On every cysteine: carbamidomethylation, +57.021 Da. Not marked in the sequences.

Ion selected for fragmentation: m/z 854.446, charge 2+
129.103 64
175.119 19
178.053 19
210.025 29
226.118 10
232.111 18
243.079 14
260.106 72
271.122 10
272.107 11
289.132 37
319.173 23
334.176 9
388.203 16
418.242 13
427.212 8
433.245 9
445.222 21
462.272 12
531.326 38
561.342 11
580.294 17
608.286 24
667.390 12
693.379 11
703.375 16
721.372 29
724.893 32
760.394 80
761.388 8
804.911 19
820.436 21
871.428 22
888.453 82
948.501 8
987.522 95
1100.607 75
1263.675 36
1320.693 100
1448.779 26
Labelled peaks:
  175.12 y1
  232.11 a2
  260.11 b2
  289.13 int. CK
  319.17 y3
  334.18 int. GYL
  388.20 b3
  418.24 y4
  427.21 b4-H2O
  433.25 int. GYLV
  445.22 b4
  462.27 int. KGYL
  531.33 y5
  580.29 a5
  608.29 b5
  693.38 a6
  703.38 y7
  721.37 b6
  724.89 y14^2+
  760.39 y8
  804.91 y15^2+
  820.44 b7
  871.43 y9-NH3
  888.45 y9
  948.50 b8
  987.52 y10
  1100.61 y11
  1263.68 y12
  1320.69 y13
  1448.78 y14
Peptide candidates:
* VCKGYLVQGGDIVSGR (very high, 99%)
Calculated monoisotopic mass: 1706.8774 Da
Cleavages seen: 13 of 15
Residues the ladder does not order: G10-D11, S14-G15

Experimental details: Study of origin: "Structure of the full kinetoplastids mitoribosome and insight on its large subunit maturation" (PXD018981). Species in the dataset: Leishmania tarentolae and Trypanosoma cruzi cruzi. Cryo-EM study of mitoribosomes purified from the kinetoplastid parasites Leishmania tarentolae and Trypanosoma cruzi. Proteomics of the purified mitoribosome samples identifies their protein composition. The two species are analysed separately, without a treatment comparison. Protease used: trypsin. MS2 spectra: HCD, acquired on Q Exactive.